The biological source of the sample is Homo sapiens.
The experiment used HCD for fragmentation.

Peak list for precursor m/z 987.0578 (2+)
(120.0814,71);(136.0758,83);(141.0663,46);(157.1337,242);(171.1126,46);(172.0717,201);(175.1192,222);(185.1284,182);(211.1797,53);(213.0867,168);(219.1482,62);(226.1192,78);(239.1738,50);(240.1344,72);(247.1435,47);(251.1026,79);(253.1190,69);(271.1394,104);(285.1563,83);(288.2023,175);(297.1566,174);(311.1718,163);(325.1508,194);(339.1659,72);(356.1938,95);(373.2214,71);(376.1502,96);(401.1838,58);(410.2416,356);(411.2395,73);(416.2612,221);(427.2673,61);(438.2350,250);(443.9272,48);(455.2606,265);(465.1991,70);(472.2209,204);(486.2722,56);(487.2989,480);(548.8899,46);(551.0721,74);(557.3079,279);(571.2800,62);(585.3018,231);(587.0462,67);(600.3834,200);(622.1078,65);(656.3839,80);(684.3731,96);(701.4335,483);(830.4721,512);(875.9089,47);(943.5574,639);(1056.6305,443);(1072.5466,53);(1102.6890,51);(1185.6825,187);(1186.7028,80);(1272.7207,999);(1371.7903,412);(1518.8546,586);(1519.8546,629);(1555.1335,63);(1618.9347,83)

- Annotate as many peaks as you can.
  {"175.1192": "y1", "288.2023": "y2", "416.2612": "y3", "487.2989": "y4", "600.3834": "y5", "701.4335": "y6", "830.4721": "y7", "943.5574": "y8", "1185.6825": "y10", "1272.7207": "y11", "1371.7903": "y12", "1518.8546": "y13", "185.1284": "b2", "356.1938": "b4", "455.2606": "b5", "339.1659": "b4-NH3", "438.2350": "b5-NH3", "585.3018": "b6-NH3", "684.3731": "b7-NH3", "157.1337": "a2", "427.2673": "a5", "171.1126": "internal-LG", "172.0717": "internal-GN", "219.1482": "internal-VF-CO", "247.1435": "internal-VF", "271.1394": "internal-GNV", "285.1563": "internal-LGN", "120.0814": "imm(F)", "1519.8546": "y13+i"}

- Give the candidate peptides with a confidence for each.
  ALGNVFVSELLETLAQLR
Probability correct: 0.99

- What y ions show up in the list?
  y1, y2, y3, y4, y5, y6, y7, y8, y10, y11, y12 and y13.

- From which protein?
  Enoyl-CoA hydratase domain-containing protein 2, mitochondrial (ECHDC2, Q86YB7), residues 55 to 72.

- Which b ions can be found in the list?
  b2, b4 and b5.